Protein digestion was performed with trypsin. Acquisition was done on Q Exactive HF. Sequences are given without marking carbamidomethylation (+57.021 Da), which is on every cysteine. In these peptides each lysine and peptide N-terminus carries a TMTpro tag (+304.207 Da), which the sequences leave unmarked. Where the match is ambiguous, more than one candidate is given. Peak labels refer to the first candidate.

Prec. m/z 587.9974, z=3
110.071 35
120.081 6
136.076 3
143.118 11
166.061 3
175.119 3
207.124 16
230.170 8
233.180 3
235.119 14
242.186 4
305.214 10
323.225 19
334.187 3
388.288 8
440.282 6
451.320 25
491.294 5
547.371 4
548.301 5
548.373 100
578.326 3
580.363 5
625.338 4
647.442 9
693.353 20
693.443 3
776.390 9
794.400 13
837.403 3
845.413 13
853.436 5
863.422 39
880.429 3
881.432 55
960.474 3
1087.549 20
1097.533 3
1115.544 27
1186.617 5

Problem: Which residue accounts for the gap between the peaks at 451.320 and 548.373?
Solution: Gap: 97.053 | Match: proline (P) | Residue mass: 97.053

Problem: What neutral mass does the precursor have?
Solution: Subtract 1.00728 from the m/z and multiply the result by 3: 1760.970 Da.

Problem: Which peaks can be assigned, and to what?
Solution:
* 451.320 = y1 +K
* 548.373 = y2 +P
* 647.442 = y3 +V
* 491.294 = b1 +W
* 578.326 = b2 +S
* 693.353 = b3 +D
* 794.400 = b4 +T
* 881.432 = b5 +S
* 1115.544 = b7 +PH
* 776.390 = b4-H2O
* 863.422 = b5-H2O
* 960.474 = b6-H2O
* 1097.533 = b7-H2O
* 853.436 = a5
* 1087.549 = a7
* 207.124 = internal PH-CO
* 235.119 = internal PH
* 334.187 = internal PHV
* 110.071 = H immonium
* 305.214 = whole tag

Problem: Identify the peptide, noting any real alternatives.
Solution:
  WSDTSPHVPK - 99%

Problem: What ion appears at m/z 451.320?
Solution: Ion: y1. m/z: 451.320. Corresponds to the last residue (K), charge 1+.